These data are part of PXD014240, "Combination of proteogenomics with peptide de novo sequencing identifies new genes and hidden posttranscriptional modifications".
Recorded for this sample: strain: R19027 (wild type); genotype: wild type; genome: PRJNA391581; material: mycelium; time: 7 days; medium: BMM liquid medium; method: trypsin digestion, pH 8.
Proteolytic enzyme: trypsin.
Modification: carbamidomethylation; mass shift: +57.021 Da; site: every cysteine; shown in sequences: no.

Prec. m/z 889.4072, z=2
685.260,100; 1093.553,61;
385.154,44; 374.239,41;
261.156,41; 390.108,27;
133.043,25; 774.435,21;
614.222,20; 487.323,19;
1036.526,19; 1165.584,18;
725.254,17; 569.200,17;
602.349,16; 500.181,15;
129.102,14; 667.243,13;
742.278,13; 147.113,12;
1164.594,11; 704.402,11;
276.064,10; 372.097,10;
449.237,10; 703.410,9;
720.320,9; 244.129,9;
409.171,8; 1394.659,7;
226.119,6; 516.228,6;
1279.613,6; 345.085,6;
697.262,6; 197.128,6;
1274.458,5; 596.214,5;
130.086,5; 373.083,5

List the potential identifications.
  (-17.03)-QLCDNAGFDATDILNK - very strong

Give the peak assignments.
y1-H2O	129.102
y1-NH3	130.086
Imm-C(cam)	133.043
y1	147.113
a2	197.128
y2-NH3	244.129
y2	261.156
CD internal	276.064
y3	374.239
b3	385.154
CDN internal	390.108
y4	487.323
b4	500.181
b5-H2O	596.214
y5	602.349
b5	614.222
b6	685.260
b7-NH3	725.254
b7	742.278
y7	774.435
y9	1036.526
y10	1093.553
y11	1164.594
b12-NH3	1274.458

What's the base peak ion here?
The peak at m/z 685.260 is b6: the first 6 residues (QLCDNA), charge 1+.

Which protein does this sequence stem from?
T-complex protein 1 subunit eta (SMACR_06061, A0A8S8ZLD2), residues 451 to 466.